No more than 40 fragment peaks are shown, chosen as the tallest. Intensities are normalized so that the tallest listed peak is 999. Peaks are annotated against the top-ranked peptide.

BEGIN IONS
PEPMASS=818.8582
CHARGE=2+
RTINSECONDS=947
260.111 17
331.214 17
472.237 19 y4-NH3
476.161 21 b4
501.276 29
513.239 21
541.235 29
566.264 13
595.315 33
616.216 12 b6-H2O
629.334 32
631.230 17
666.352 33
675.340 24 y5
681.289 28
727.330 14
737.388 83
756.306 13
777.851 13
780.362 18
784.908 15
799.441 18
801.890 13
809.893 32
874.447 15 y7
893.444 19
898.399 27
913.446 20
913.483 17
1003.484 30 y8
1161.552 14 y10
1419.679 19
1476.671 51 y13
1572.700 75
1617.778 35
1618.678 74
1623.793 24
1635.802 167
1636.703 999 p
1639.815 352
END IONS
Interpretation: C[+57.0215]PM[+15.9949]ASAEQAWNDLK, 90%
Modifications: carbamidomethylation on C1 and oxidation on M3
Molecular formula: C68H105N19O24S2
Monoisotopic mass: 1635.7021 Da
Matched intensity: 47%
Backbone bonds with an ion: 5 of 13
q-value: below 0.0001
Protein: NADH-quinone oxidoreductase subunit J (Amuc_1608, B2ULY4)
Precursor neutral mass: 1635.702 Da
Order taken from the database: P2-A4, S5-A6, Q8-A9, W10-K14

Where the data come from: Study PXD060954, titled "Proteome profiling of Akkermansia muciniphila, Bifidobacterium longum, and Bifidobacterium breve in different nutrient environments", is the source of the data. Sample: Akkermansia muciniphila ATCC BAA-835. Recorded for this sample: strain: ATCC BAA-835; treatment: monoculture; medium: BHI base medium; material: cell pellet; time: 24 h. Proteins were subjected to digestion with trypsin. The instrument used was timsTOF Pro.